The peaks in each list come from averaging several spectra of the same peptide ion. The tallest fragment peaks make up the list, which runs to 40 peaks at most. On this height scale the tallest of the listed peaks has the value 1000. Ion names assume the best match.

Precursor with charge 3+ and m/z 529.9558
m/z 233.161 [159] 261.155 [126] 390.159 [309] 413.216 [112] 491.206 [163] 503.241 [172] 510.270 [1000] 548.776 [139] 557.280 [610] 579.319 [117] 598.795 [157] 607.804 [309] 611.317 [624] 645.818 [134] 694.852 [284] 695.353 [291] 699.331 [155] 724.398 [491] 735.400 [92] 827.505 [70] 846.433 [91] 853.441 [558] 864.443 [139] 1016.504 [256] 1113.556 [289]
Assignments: y3 413.216 | y4 510.270 | y5 611.317 | y6 724.398 | y7 853.441 | y8 1016.504 | y9 1113.556 | y9 2+ 557.280 | y10 2+ 607.804 | b2 261.155 | b6 735.400 | b7 864.443 | y10-H2O 2+ 598.795 | b7-H2O 846.433 | a2 233.161 | int(PYE) 390.159 | int(TPYE) 491.206 | int(PYEL) 503.241
Best candidate: LFLTPYELTPTHR 0.99
Molecular formula: C75H114N18O20 | Share of listed intensity explained: 83% | Order not fixed by the main ion series: L1-F2, T11-R13

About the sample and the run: The biological material was derived from Zea mays. MS/MS fragmentation: CID.